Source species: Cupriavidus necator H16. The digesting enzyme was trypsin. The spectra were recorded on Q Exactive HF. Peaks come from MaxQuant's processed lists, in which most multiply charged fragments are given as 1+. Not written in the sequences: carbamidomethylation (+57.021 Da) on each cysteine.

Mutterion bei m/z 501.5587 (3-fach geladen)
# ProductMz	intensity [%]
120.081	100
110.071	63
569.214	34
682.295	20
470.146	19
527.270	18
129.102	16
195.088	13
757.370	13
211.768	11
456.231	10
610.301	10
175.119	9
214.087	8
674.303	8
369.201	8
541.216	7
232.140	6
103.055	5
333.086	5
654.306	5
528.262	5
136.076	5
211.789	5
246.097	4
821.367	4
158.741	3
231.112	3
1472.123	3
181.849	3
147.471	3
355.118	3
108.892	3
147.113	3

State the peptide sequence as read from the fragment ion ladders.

Precursor m/z 501.5587 at 3+ works out to 1501.654 Da neutral mass.

y ladder as read from the C-terminus, with water plus a proton (19.018) as the base:
y1 175.119: +156.101 = R
y2 232.140: +57.021 = G
y3 369.201: +137.061 = H
y4 456.231: +87.030 = S
y5 527.270: +71.039 = A
y6 674.303: +147.033 = M(+15.99)
y7 821.367: +147.064 = F
Going from the last y ion to the whole peptide (MH+): 681.29 = a gap (residues unknown)

b series (read from the N-terminus; start 1.007, a proton):
b2 195.088: +194.081 = a gap consistent with G + H
b3 355.118: +160.030 = C(+57.02)
b4 470.146: +115.028 = D
b5 569.214: +99.068 = V
b6 682.295: +113.081 = L/I

These steps get as far as <gap 194.081>CDVLFM(ox)ASHGR, leaving the gaps open. L is written for L/I.

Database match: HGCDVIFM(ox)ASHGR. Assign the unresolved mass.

HG weighs 194.080, for the gap of 194.081.
Calculated mass 1501.655 Da; observed 1501.654 Da.

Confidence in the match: 99%
Fragment matches: {"175.119": "y1", "232.140": "y2", "369.201": "y3", "456.231": "y4", "527.270": "y5", "674.303": "y6", "821.367": "y7", "195.088": "b2", "355.118": "b3", "470.146": "b4", "569.214": "b5", "682.295": "b6", "610.301": "y6-64", "757.370": "y7-64", "541.216": "a5", "654.306": "a6", "333.086": "internal GCD", "110.071": "imm. H", "120.081": "imm. F"}